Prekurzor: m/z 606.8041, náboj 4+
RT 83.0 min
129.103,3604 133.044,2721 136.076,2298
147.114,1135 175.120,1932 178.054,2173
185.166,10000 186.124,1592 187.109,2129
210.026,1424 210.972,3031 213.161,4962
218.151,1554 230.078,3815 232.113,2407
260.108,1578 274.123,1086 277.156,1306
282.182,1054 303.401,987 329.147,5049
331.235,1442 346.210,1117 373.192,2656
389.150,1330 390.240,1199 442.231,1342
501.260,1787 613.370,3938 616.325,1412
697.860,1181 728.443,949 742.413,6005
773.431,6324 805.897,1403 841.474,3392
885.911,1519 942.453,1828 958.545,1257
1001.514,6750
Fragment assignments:
mz,ion
175.120,y1 +R
773.431,y7
958.545,y9 +GK
616.325,y12(2+) +SAD
697.860,y13(2+) +Y
805.897,y15(2+) +DT
885.911,y16(2+) +C(cam)
942.453,y17(2+) +L
230.078,b2 +ND
329.147,b3 +V
442.231,b4 +I
389.150,int LC(cam)D
133.044,imm C(cam)
136.076,imm Y
Putative peptide: NDVIVLC(cam)DTYSADGKPTASNKR (99%)
Molecular formula: C101H166N30O37S | Error: +5.0 ppm | Intensity explained: 33% | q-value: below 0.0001 | Precursor neutral mass: 2423.187 Da | Order not shown by the fragments: N1-D2, D8-T9, S11-D13, G14-K15, P16-K21
Likely also present: VIC(cam)VEGPIAAGK [z=2] - y1 147.114, b2 213.161, y4 346.210, b3 373.192, y7 613.370, y8 742.413, y10 1001.514

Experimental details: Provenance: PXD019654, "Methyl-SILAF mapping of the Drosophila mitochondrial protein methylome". Taxonomy: Drosophila melanogaster. The peptides result from digestion with trypsin. For these spectra the fragmentation method was HCD.